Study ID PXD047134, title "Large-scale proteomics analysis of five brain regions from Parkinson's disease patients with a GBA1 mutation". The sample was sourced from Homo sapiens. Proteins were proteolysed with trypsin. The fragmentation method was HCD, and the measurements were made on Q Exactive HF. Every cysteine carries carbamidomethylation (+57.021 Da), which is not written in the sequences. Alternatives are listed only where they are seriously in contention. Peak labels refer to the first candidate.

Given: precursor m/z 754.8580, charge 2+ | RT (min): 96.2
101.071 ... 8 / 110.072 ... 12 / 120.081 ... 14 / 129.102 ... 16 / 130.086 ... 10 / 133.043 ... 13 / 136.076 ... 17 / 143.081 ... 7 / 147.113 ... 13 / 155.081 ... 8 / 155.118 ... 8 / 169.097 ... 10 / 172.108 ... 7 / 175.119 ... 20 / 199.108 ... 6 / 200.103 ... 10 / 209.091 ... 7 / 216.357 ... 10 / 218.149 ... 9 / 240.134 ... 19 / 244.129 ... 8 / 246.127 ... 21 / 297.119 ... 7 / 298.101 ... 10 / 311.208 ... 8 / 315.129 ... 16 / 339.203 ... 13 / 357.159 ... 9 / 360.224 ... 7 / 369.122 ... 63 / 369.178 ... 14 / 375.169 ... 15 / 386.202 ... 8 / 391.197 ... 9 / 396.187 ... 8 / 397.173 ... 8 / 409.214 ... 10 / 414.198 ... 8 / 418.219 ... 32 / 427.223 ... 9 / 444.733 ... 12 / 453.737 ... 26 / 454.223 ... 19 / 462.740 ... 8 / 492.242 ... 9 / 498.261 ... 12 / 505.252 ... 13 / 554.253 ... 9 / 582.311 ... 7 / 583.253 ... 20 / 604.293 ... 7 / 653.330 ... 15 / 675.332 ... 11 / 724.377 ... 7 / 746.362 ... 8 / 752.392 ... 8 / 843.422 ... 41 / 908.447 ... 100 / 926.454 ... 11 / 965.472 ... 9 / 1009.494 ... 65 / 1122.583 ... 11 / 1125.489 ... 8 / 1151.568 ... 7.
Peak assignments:
y_1 +R: 175.119
y_4 +TYD: 554.253
y_8: 908.447
y_9 +T: 1009.494
y_9^2: 505.252
y_10 +I: 1122.583
b_2-H2O: 209.091
b_3-H2O: 369.122
b_5-H2O: 583.253
a_2: 199.108
internal-CIT-H2O: 357.159
internal-CIT: 375.169
Imm-C(cam): 133.043
Imm-Y: 136.076
Top candidate: EPCITPSGITYDR
ID confidence: high, 99%
Molecular formula: C64H101N17O23S
Intensity explained: 39%
Bonds covered: 5 of 12
Neutral mass: 1507.701 Da
Order taken from the database: E1-C3, P6-I9, T10-D12